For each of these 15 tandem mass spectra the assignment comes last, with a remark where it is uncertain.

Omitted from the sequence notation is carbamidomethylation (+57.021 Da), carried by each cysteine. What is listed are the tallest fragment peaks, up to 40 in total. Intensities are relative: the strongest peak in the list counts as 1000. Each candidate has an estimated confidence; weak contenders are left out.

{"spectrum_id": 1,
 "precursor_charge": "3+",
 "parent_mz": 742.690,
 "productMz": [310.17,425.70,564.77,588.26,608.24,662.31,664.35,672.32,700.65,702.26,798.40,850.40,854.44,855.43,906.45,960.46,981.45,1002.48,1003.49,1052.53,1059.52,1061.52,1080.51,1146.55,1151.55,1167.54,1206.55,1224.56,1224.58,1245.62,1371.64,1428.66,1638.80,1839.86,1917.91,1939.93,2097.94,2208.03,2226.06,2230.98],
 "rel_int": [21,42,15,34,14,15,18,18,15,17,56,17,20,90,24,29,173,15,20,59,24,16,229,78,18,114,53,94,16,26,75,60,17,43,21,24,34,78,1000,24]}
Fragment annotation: 310.17 [y2+], 588.26 [y4+], 798.40 [y6+], 855.43 [y7+], 1002.48 [y8+], 1059.52 [y9+], 1146.55 [y10+], 1245.62 [y11+], 2097.94 [y19+], 664.35 [b6+], 850.40 [b8+], 425.70 [b8++], 981.45 [b9+], 1080.51 [b10+], 1167.54 [b11+], 1224.56 [b12+], 1371.64 [b13+], 1428.66 [b14+], 1638.80 [b16+], 564.77 [y10-H2O++], 1206.55 [b12-H2O+], 2226.06 [parent+]
Putative peptide: KPDVSHGEMVSGFGPIYN(+0.98)YK (prob. 95%)
Theoretical neutral mass: 2225.0463 Da
Neutral mass: 2225.048 Da

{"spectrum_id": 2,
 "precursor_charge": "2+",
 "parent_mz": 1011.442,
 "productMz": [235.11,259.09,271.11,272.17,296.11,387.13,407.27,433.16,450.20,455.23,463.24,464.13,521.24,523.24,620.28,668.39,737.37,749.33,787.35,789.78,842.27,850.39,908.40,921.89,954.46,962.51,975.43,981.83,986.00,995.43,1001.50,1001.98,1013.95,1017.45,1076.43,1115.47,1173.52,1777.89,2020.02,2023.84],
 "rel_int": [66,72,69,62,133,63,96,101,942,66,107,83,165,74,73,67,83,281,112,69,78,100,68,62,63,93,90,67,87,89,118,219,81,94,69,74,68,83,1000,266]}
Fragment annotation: 450.20 [y4+], 521.24 [y5+], 749.33 [y7+], 850.39 [y8+], 387.13 [b3+], 908.40 [b8+], 433.16 [y4-NH3+], 995.43 [y9-H2O+]
Putative peptide: ECPEGHVVTYTPMAPGNY (prob. 85%)
Theoretical neutral mass: 2020.8659 Da
Neutral mass: 2020.869 Da

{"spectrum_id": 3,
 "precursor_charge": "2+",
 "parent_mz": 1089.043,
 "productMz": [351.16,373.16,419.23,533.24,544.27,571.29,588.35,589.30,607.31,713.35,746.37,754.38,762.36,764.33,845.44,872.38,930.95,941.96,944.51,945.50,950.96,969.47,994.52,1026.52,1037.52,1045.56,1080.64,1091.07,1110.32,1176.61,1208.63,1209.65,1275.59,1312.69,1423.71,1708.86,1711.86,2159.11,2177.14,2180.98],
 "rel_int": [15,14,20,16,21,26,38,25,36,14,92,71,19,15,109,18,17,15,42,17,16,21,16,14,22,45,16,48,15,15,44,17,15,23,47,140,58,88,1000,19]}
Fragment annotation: 746.37 [y7+], 845.44 [y8+], 944.51 [y9+], 1045.56 [y10+], 1208.63 [y11+], 1423.71 [y13+], 419.23 [b4+], 607.31 [b6+], 754.38 [b7+], 969.47 [b9+], 589.30 [b6-H2O+]
Putative peptide: FLGTSTFSQYTVVDENAVAK (prob. 90%)
Theoretical neutral mass: 2176.0688 Da
Neutral mass: 2176.071 Da

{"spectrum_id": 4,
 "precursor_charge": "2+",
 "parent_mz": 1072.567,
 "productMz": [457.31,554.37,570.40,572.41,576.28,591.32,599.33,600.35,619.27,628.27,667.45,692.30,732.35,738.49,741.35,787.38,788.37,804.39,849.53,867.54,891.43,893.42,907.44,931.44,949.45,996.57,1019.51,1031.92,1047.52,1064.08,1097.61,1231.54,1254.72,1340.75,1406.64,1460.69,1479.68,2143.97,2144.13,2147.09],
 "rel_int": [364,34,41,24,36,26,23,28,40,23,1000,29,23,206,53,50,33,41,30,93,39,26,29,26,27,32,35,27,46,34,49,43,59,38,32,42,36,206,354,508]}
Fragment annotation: 457.31 [y4+], 570.40 [y5+], 667.45 [y6+], 738.49 [y7+], 867.54 [y8+], 996.57 [y9+], 1097.61 [y10+], 1340.75 [y13+], 576.28 [b6+], 804.39 [b8+], 891.43 [b9+], 1047.52 [b11+], 1406.64 [b14+], 849.53 [y8-H2O+], 1019.51 [a11+], 2144.13 [parent+]
Putative peptide: VFSNGADLSGVTEEAPLKLS(-18.01)K (prob. 70%)
Neutral mass: 2143.119 Da

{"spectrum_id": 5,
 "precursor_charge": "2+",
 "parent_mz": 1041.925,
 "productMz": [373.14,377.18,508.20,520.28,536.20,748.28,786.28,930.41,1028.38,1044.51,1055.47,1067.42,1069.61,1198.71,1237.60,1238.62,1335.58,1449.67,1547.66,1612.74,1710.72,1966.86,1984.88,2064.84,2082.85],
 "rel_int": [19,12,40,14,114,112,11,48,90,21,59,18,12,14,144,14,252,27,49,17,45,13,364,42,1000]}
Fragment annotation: 377.18 [y3+], 1028.38 [y8+], 1335.58 [y11+], 1547.66 [y13+], 1710.72 [y14+], 373.14 [b4+], 536.20 [b5+], 748.28 [b7+], 1055.47 [b10+], 930.41 [y8-H3PO4+], 1237.60 [y11-H3PO4+], 1449.67 [y13-H3PO4+], 1612.74 [y14-H3PO4+], 508.20 [a5+], 2082.85 [parent+], 520.28 [PDPPI internal]
Putative peptide: GAEDYPDPPIPHS(+79.97)YSSDR (prob. 45%); alternatively GAEDYPDPPIPHSYS(+79.97)SDR (prob. 35%); alternatively GAEDYPDPPIPHSYSS(+79.97)DR (prob. 5%)
The fragments leave the site open.
Neutral mass: 2081.835 Da

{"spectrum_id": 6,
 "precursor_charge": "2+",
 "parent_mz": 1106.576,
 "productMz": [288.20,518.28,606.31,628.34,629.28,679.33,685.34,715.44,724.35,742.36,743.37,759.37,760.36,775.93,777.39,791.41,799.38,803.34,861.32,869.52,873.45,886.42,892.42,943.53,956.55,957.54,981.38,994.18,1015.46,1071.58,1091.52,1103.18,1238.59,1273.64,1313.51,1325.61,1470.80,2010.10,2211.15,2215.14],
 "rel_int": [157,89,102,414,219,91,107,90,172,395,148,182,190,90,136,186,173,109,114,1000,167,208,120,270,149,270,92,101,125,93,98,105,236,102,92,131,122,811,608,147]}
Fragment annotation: 288.20 [y2+], 715.44 [y7+], 869.52 [y9+], 956.55 [y10+], 1470.80 [y16+], 2010.10 [y21+], 629.28 [b6+], 742.36 [b7+], 799.38 [b8+], 886.42 [b9+], 1015.46 [b10+], 724.35 [b7-H2O+], 1238.59 [b13-H2O+], 1325.61 [b14-H2O+]
Putative peptide: SDPLDTLGSEGALSPGGVASLLR (prob. 90%)
Theoretical neutral mass: 2211.1383 Da
Neutral mass: 2211.137 Da

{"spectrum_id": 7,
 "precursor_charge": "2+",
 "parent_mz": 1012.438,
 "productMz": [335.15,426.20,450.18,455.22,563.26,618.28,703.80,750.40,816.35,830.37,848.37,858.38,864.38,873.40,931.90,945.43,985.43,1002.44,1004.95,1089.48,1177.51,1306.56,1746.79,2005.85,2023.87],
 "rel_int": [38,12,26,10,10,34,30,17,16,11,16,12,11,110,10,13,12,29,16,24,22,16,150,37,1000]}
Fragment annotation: 335.15 [y2+], 450.18 [y3+], 563.26 [y4+], 858.38 [y7+], 945.43 [y8+], 1002.44 [y9+], 1089.48 [y10+], 703.80 [y13++], 873.40 [y16++], 618.28 [b5+], 848.37 [b7+], 985.43 [y9-NH3+], 816.35 [y15-NH3++], 864.38 [y16-H2O++], 830.37 [b7-H2O+], 1306.56 [b13-H2O+], 2023.87 [parent+]
Putative peptide: YDPELTESSGSASHIDCR (prob. 99%)
Theoretical neutral mass: 2022.8589 Da
Neutral mass: 2022.861 Da

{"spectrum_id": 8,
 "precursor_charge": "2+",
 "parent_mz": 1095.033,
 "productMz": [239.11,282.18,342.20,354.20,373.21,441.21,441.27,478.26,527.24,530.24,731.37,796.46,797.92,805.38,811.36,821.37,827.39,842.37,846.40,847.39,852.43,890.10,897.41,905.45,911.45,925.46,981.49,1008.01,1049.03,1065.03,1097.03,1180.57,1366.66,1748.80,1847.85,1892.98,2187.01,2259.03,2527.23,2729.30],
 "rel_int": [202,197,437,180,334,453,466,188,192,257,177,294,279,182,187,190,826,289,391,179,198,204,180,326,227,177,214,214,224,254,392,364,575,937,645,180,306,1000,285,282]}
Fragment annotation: 441.21 [y4+], 827.39 [y8+], 846.40 [y16++], 1748.80 [y17+], 1847.85 [y18+], 342.20 [b3+], 441.27 [b4+], 981.49 [b10-H2O+]
Putative peptide: EVIVGPDTTSYSLADLSPSTH (prob. 90%)
Theoretical neutral mass: 2188.0536 Da
Neutral mass: 2188.051 Da

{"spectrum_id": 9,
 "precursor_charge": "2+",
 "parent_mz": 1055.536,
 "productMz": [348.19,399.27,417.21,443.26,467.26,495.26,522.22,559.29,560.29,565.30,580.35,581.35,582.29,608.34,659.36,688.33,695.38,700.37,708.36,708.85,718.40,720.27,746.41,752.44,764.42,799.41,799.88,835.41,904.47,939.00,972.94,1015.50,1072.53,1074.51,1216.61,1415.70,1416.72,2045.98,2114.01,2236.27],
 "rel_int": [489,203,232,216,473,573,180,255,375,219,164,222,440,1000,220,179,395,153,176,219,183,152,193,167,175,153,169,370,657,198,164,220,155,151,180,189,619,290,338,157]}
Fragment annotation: 746.41 [y6+], 904.47 [y8+], 1415.70 [y13+], 708.36 [y13++], 348.19 [b3+], 495.26 [b4+], 608.34 [b5+], 695.38 [b6+], 1015.50 [y9-NH3+], 799.41 [y15-H2O++], 580.35 [a5+]
Putative peptide: YALFLSPSAQQASWQVSAR (prob. 60%)
Neutral mass: 2109.057 Da

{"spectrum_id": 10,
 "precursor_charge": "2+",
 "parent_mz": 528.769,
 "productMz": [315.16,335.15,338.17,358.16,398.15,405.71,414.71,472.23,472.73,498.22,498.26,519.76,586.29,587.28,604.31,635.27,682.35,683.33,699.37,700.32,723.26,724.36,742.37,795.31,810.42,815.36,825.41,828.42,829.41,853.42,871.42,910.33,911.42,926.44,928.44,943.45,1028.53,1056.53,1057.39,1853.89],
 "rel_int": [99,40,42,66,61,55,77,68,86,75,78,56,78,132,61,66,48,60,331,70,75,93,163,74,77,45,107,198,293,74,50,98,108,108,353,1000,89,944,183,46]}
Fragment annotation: none
Putative peptide: unknown
Neutral mass: 1055.523 Da

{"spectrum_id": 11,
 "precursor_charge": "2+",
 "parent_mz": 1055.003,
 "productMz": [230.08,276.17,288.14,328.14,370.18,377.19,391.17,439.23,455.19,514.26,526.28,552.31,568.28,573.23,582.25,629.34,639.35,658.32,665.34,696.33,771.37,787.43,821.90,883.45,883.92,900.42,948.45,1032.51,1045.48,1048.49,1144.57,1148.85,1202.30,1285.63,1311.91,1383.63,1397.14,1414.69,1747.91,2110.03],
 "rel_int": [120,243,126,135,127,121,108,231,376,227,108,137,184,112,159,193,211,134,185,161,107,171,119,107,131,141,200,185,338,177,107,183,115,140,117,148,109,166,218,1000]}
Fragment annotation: 276.17 [y2+], 439.23 [y3+], 552.31 [y4+], 639.35 [y5+], 1285.63 [y11+], 771.37 [y13++], 455.19 [b3+], 568.28 [b4+], 696.33 [b5+]
Putative peptide: YYQIQQGNDNVFSLYTR (prob. 99%)
Theoretical neutral mass: 2107.9963 Da
Neutral mass: 2107.991 Da

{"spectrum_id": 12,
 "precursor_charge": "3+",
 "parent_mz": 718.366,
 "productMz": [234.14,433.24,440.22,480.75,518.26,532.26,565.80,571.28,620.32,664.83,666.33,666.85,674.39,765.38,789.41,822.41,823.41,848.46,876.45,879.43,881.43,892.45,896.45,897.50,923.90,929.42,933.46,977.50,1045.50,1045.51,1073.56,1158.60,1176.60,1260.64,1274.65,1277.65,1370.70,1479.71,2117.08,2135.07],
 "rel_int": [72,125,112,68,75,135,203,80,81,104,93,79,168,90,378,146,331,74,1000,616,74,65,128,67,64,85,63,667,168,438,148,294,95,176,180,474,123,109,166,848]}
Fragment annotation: 234.14 [y2+], 433.24 [y4+], 674.39 [y6+], 789.41 [y7+], 876.45 [y8+], 977.50 [y9+], 1274.65 [y12+], 666.33 [b6+], 765.38 [b7+], 822.41 [b8+], 879.43 [b9+], 440.22 [b9++], 532.26 [b11++], 1176.60 [b12+], 1277.65 [b13+], 1479.71 [b15+], 896.45 [b18++], 1073.56 [y10-NH3+], 1370.70 [y14-H2O+], 1045.51 [b11-H2O+], 1158.60 [b12-H2O+], 1260.64 [b13-NH3+]
Putative peptide: ATVHEQVGGPSLTSDLQAQSK (prob. 99%)
Theoretical neutral mass: 2152.0760 Da
Neutral mass: 2152.076 Da

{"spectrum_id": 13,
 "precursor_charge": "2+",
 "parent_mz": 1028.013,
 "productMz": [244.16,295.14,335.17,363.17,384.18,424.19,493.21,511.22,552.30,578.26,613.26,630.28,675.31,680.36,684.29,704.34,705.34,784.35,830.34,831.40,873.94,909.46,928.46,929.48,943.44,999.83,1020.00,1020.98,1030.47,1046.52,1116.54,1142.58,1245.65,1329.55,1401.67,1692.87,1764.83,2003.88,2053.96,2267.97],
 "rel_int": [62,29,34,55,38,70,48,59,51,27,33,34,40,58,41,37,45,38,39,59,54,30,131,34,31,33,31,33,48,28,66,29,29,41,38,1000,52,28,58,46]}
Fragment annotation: 552.30 [y4+], 680.36 [y5+], 1692.87 [y14+], 928.46 [y15++], 363.17 [b4+], 704.34 [b7+], 1116.54 [y9-NH3+], 335.17 [a4+], 578.26 [PFFAD internal]
Putative peptide: AAGYPPFFADQPIQIYEK (prob. 60%)
Neutral mass: 2054.011 Da

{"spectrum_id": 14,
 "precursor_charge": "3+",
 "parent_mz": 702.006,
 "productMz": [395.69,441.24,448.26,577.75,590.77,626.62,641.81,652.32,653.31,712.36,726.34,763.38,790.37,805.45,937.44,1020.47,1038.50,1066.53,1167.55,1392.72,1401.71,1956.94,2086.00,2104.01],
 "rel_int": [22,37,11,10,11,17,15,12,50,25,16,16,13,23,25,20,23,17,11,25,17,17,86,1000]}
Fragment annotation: 805.45 [y6+], 1066.53 [y8+], 1167.55 [y9+], 726.34 [y11++], 441.24 [b3+], 653.31 [b5+], 790.37 [b6+], 395.69 [b6++], 937.44 [b7+], 1038.50 [b8+], 1020.47 [b8-H2O+], 590.77 [b9-H2O++], 2104.01 [parent+]
Putative peptide: RFHPDHFTCTFCLRPL (prob. 90%)
Theoretical neutral mass: 2102.9931 Da
Neutral mass: 2102.996 Da

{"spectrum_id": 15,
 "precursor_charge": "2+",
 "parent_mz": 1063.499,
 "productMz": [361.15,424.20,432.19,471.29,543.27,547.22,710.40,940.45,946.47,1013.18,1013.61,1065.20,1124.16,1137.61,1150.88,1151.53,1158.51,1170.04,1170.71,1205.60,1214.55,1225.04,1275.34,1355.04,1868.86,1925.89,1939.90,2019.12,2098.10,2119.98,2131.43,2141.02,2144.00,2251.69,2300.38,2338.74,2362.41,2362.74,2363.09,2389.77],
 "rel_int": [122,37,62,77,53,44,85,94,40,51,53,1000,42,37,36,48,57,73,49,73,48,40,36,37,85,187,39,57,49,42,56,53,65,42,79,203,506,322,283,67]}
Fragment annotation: 471.29 [y5+], 1868.86 [y18+], 1939.90 [y19+], 543.27 [b6+]
Putative peptide: SVAVGEFSGDDTEDFVAGVPK (prob. 60%)
Neutral mass: 2124.983 Da

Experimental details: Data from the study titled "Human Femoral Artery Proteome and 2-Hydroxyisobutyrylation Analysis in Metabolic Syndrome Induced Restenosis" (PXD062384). Sample: Homo sapiens. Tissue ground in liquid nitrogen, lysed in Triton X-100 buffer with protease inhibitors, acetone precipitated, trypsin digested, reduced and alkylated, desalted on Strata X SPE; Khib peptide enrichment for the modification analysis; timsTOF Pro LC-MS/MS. Digested with trypsin. Spectra from timsTOF Pro. Note that fragments of known charge are reported as if singly charged.